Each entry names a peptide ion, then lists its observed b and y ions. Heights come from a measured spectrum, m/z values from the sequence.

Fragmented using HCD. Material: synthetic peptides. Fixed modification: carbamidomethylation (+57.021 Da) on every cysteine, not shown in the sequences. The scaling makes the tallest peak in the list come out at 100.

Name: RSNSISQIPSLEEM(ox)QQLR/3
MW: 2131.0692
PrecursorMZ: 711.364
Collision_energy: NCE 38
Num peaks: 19
175.119 21 y1+
279.653 4 b5++
288.203 11 y2+
323.169 5 b6++
358.183 3 b3+
416.262 3 y3+
445.215 43 b4+
544.320 5 y4+
558.299 21 b5+
623.808 4 y10++
645.331 18 b6+
691.356 5 y5+
773.390 100 b7+
820.398 15 y6+
886.474 36 b8+
949.441 13 y7+
1062.525 5 y8+
1149.557 12 y9+
1246.610 10 y10+

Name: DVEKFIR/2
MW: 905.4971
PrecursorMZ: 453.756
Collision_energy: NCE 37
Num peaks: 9
175.119 46 y1+
215.103 22 b2+
282.187 2 y4++
288.203 19 y2+
346.708 2 y5++
396.242 4 y6++
435.271 68 y3+
563.366 67 y4+
692.409 100 y5+

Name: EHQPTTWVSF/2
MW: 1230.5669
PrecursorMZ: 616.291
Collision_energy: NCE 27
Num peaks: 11
166.086 72 y1+
253.118 100 y2+
267.109 7 b2+
352.187 5 y3+
395.167 18 b3+
440.701 6 b7++
533.751 10 b9++
694.315 12 b6+
880.395 49 b7+
979.463 53 b8+
1066.495 11 b9+

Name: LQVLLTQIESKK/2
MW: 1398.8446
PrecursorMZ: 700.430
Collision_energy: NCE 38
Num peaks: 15
147.113 4 y1+
242.150 100 b2+
275.208 4 y2+
341.218 31 b3+
362.240 13 y3+
454.302 4 b4+
491.282 11 y4+
604.366 10 y5+
668.434 2 b6+
732.425 5 y6+
833.473 19 y7+
946.557 18 y8+
1059.641 17 y9+
1125.651 3 b10+
1158.709 16 y10+

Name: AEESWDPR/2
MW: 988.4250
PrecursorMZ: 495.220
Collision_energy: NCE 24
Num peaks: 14
175.119 9 y1+
201.087 48 b2+
272.172 100 y2+
287.143 2 y4++
330.130 10 b3+
330.659 1 y5++
387.199 7 y3+
395.180 1 y6++
417.162 5 b4+
573.278 11 y4+
660.310 29 y5+
718.268 5 b6+
789.353 54 y6+
918.395 2 y7+

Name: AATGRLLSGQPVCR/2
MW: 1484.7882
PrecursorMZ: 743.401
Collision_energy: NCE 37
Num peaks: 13
143.081 11 b2+
175.119 56 y1+
457.252 22 b5+
531.271 44 y4+
683.420 11 b7+
716.351 33 y6+
803.383 78 y7+
827.473 11 b9+
916.467 56 y8+
955.532 100 b10+
1029.551 67 y9+
1151.653 22 b12+
1311.684 11 b13+

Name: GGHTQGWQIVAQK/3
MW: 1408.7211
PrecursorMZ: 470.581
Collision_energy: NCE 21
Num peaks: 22
147.113 6 y1+
223.142 4 y4++
252.109 2 b3+
275.171 5 y2+
279.684 9 y5++
343.713 7 y6++
346.208 31 y3+
353.157 3 b4+
362.662 44 b7++
426.691 49 b8++
436.753 3 y7++
445.277 72 y4+
481.215 8 b5+
483.233 16 b9++
532.767 3 b10++
538.237 16 b6+
558.361 100 y5+
568.286 2 b11++
686.420 44 y6+
724.316 23 b7+
852.375 29 b8+
965.459 6 b9+

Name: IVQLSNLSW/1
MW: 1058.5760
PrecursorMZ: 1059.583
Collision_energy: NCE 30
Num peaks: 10
205.097 3 y1+
213.160 16 b2+
292.129 13 y2+
341.218 100 b3+
454.302 22 b4+
541.334 12 b5+
606.288 3 y5+
655.377 15 b6+
768.461 28 b7+
855.493 4 b8+

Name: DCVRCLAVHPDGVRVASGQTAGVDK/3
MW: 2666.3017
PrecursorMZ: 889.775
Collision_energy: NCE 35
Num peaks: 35
147.113 50 y1+
262.140 100 y2+
276.065 11 b2+
361.208 13 y3+
418.230 46 y4+
438.197 9 b7++
489.267 18 y5+
531.234 9 b4+
556.260 19 b9++
590.314 11 y6+
662.300 4 b11++
672.865 56 y14++
778.905 21 y16++
804.349 5 b6+
818.396 10 b14++
847.434 10 y17++
862.427 5 y9+
875.386 20 b7+
903.449 4 b16++
932.487 5 y19++
933.464 5 y10+
974.455 57 b8+
975.475 20 b18++
1032.532 5 y11+
1039.505 13 b19++
1069.045 5 y21++
1090.028 10 b20++
1111.514 43 b9+
1125.547 11 b21++
1154.058 42 b22++
1196.629 9 y23++
1203.592 9 b23++
1208.566 6 b10+
1261.105 10 b24++
1323.593 27 b11+

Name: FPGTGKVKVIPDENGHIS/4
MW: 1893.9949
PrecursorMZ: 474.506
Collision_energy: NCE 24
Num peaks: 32
106.050 15 y1+
110.071 6 immonium H
219.134 11 y2+
245.128 11 b2+
264.132 13 y5++
328.654 7 y6++
343.215 11 b10+++
356.193 7 y3+
375.566 30 b11+++
403.198 2 b4+
408.242 9 b8++
413.214 52 y4+
413.908 89 b12+++
434.693 48 y8++
456.922 61 b13+++
457.777 6 b9++
460.219 2 b5+
494.937 17 b14+++
514.319 81 b10++
527.257 80 y5+
550.965 28 y16+++
559.630 33 b16+++
583.316 100 y17+++
588.314 4 b6+
597.325 9 b17+++
620.358 83 b12++
654.351 2 y12++
656.300 22 y6+
684.880 28 b13++
770.412 4 b15++
771.327 9 y7+
868.380 9 y8+

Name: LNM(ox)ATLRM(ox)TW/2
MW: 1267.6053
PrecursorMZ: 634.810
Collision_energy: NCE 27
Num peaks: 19
205.097 74 y1+
228.134 71 b2+
306.145 26 y2+
375.170 52 b3+
446.207 13 b4+
453.180 7 y3+
482.241 7 b8++
521.246 37 y8++
532.765 37 b9++
547.254 8 b5+
578.268 46 y9++
609.281 54 y4+
722.365 47 y5+
816.440 12 b7+
823.413 96 y6+
894.450 100 y7+
963.475 15 b8+
1041.486 63 y8+
1155.529 12 y9+

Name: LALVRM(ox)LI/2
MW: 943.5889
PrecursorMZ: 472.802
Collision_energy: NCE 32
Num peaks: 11
132.102 16 y1+
185.128 24 b2+
245.186 100 y2+
298.213 6 b3+
350.712 3 b6++
548.323 10 y4+
647.391 21 y5+
700.417 6 b6+
760.475 38 y6+
813.502 6 b7+
831.512 23 y7+

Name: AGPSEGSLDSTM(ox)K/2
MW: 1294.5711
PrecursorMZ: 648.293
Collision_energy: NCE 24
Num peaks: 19
147.113 1 y1+
226.119 3 b3+
294.148 3 y2+
313.151 4 b4+
395.196 1 y3+
442.193 9 b5+
482.228 7 y4+
499.215 1 b6+
584.264 100 y11++
586.247 1 b7+
597.255 7 y5+
612.774 20 y12++
699.331 1 b8+
710.339 5 y6+
797.371 7 y7+
814.358 3 b9+
854.392 30 y8+
983.435 9 y9+
1070.467 7 y10+